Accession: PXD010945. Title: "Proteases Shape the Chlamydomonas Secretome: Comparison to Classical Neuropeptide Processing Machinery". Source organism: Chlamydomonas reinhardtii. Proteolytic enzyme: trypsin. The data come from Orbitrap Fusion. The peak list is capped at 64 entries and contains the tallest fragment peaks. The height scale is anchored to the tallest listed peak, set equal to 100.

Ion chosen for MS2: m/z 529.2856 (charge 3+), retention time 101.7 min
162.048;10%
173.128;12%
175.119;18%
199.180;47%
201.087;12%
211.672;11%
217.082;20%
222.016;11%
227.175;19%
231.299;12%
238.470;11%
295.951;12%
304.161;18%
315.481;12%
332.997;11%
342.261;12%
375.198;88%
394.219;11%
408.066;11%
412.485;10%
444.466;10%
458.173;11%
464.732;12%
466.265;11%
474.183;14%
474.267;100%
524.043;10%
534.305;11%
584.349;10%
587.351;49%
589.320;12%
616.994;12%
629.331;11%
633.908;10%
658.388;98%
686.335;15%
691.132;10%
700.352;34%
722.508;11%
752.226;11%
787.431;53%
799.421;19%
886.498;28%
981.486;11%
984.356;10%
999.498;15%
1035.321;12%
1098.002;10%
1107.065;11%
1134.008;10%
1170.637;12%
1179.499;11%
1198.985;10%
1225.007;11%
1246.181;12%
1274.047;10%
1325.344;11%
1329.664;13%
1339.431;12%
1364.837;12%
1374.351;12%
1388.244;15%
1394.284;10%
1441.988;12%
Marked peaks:
mz,ion
175.119,y1
199.180,a2
201.087,internal EA
217.082,internal SE
227.175,b2
304.161,y2
375.198,y3
394.219,y7++
474.183,internal SEEQ
474.267,y4
587.351,y5
658.388,y6
700.352,b6
787.431,y7
799.421,b7
886.498,y8
981.486,b9-H2O
999.498,b9
Peptide: LISEEQVEALVAER, 99%
Mods: none; Error: -0.6 ppm; Intensity explained: 56%; Cleavages seen: 9 of 13; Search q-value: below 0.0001; From protein: Uncharacterized protein (CHLRE_17g723250v5, A0A2K3CQG3); Location: 732-745; Organism: Chlamydomonas reinhardtii; Measured neutral mass: 1584.835 Da; Stretches of unproven order: S3-Q6